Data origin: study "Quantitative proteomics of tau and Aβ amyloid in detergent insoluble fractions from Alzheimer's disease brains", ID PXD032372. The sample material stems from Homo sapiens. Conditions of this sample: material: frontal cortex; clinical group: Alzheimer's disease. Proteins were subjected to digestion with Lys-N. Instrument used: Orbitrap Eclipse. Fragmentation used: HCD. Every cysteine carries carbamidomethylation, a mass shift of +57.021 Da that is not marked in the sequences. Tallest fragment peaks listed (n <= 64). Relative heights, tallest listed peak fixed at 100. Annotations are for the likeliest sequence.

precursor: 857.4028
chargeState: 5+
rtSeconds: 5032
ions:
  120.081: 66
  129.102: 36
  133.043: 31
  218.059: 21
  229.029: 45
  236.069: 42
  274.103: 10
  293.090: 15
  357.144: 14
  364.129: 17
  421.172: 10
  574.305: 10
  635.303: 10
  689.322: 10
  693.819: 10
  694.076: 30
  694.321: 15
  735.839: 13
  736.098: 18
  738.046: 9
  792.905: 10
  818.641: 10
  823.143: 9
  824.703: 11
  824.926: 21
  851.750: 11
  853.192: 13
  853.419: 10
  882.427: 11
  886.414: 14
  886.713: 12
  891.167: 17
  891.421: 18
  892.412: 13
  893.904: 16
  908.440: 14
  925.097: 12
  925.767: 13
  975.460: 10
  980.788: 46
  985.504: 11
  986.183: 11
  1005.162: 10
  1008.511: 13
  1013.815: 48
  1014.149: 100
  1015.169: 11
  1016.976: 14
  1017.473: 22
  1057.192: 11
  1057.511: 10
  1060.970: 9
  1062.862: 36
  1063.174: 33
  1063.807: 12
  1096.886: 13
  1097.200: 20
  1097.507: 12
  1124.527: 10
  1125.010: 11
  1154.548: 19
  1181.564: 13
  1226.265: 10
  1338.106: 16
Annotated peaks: 120.081 (F immonium); 133.043 (C(cam) immonium); 218.059 (y2-H2O); 236.069 (y2); 274.103 (internal GSE); 293.090 (y3); 364.129 (y4); 421.172 (internal FTGD); 574.305 (b5); 892.412 (b24+++); 893.904 (b15++); 980.788 (b27+++); 1013.815 (b28+++); 1014.149 (b28+++ M+1); 1016.976 (b17++); 1017.473 (b17++ M+1); 1097.507 (y11); 1124.527 (b19++); 1338.106 (b24++)
Possible peptides:
* KCLATPCHTSGHICYFVSKPGGSEPPAVFTGDTLFVAGCG - 0.90
Chemical formula: C188H284N50O57S4 | Calculated monoisotopic mass: 4281.9744 Da | Intensity explained: 43% | Cleavages seen: 11 of 39 | Source protein: Hydroxyacylglutathione hydrolase, mitochondrial (HAGH, Q16775) | Residues: 151-190 | Measured neutral mass: 4281.978 Da | Order not fixed by the main ion series: K1-T5, P6-Y15, F16-V17, S18-K19, P20-E24, P25-A27, T30-V36, C39-G40